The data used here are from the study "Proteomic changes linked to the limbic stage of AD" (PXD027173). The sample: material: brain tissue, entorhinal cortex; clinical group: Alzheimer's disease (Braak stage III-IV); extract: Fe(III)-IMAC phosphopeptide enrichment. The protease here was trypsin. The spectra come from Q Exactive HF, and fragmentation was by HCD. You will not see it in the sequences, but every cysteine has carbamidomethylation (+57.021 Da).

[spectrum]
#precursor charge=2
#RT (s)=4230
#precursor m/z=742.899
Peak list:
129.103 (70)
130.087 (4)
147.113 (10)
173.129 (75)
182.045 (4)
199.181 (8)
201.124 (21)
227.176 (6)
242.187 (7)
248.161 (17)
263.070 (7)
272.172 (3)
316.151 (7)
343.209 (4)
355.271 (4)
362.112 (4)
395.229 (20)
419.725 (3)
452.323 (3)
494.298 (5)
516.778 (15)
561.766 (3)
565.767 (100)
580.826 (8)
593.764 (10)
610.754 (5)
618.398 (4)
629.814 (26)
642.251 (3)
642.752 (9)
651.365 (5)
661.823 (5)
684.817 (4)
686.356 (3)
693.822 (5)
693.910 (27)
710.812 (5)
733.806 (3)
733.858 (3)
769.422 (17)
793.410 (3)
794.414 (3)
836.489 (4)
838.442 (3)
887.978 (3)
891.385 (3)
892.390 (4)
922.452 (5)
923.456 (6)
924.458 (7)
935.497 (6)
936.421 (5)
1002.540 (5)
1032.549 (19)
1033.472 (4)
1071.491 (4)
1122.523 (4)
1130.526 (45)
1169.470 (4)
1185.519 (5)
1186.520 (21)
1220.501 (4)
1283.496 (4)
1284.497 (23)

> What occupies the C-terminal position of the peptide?
R (arginine).

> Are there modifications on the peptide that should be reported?
Yes, specifically phosphorylation on S6.

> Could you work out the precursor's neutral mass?
In daltons, 1483.783, from (m/z − 1.00728) × 2.

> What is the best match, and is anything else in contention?
ILKPPS(+79.97)PISEAPR
Chance of being right: 99%

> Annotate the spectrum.
173.129 [internal IS-CO], 199.181 [a2], 201.124 [internal IS], 227.176 [b2], 242.187 [internal LK], 272.172 [y2], 343.209 [y3], 355.271 [b3], 362.112 [internal PPS(+79.97)], 419.725 [y8-H3PO4^2], 452.323 [b4], 516.778 [y10-H3PO4^2], 565.767 [y10^2], 580.826 [y11-H3PO4^2], 618.398 [b6-H3PO4], 629.814 [y11^2], 686.356 [y12^2], 693.910 [p-H3PO4^2], 769.422 [y7], 838.442 [y8-H3PO4], 935.497 [y9-H3PO4], 936.421 [y8], 1032.549 [y10-H3PO4], 1033.472 [y9], 1130.526 [y10]

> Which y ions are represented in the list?
y2, y3, y7, y8, y9, y10, y11 and y12.

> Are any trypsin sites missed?
No missed sites.

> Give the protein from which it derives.
Stathmin-2 (STMN2, Q93045), residues 57 to 69.